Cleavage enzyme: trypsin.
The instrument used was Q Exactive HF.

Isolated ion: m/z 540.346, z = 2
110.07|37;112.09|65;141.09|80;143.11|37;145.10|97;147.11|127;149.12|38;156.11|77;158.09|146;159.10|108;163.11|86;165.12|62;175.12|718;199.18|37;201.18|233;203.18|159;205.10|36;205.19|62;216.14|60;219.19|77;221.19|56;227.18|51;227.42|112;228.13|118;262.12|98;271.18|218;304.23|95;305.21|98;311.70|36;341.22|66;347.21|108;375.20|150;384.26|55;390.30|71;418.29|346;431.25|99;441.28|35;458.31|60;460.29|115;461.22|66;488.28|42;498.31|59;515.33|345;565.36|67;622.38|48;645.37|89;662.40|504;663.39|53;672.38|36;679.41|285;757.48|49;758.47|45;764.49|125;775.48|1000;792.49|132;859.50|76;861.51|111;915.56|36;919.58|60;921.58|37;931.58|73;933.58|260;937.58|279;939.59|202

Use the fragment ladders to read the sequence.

A precursor at m/z 540.346 with charge 2+ means a neutral mass of 1078.677 Da.

y ladder as read from the C-terminus, with water plus a proton (19.018) as the base:
y1 175.12: +156.10 = R
y 458.31: +283.19 = a gap, left open
y 515.33: +57.02 = G
y 662.40: +147.07 = F
MH+ minus the last y ion: 417.28 = L/I with the terminal +304.21

b series read N-terminus first; origin at a proton (1.007):
b1 418.29: +417.28 = L/I with the terminal +304.21
b2 565.36: +147.07 = F
b3 622.38: +57.02 = G
b4 679.41: +57.03 = G
b5 792.49: +113.08 = L/I
The gap from the last b ion to the whole peptide (MH+, less water) is 269.18, which corresponds to a gap that may be L/I + R (this step gives no order)

Between the cleavages of b 792.49 and y 175.12, by the precursor mass: 113.08 = L/I

Matched peptide: (itraq8)-LFGGLLR. Calculated mass: 1078.681 Da. The ladders do not distinguish L from I.

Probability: 0.98
Ions assigned: {"175.12": "y1+", "458.31": "y4+", "515.33": "y5+", "662.40": "y6+", "418.29": "b1+", "565.36": "b2+", "622.38": "b3+", "679.41": "b4+", "792.49": "b5+", "158.09": "y1-NH3+", "271.18": "y2-NH3+", "384.26": "y3-NH3+", "441.28": "y4-NH3+", "498.31": "y5-NH3+", "645.37": "y6-NH3+", "390.30": "a1+", "228.13": "int GGL", "262.12": "int FGG", "341.22": "int GGLL", "375.20": "int FGGL", "112.09": "imm R-NH3", "305.21": "tag ion"}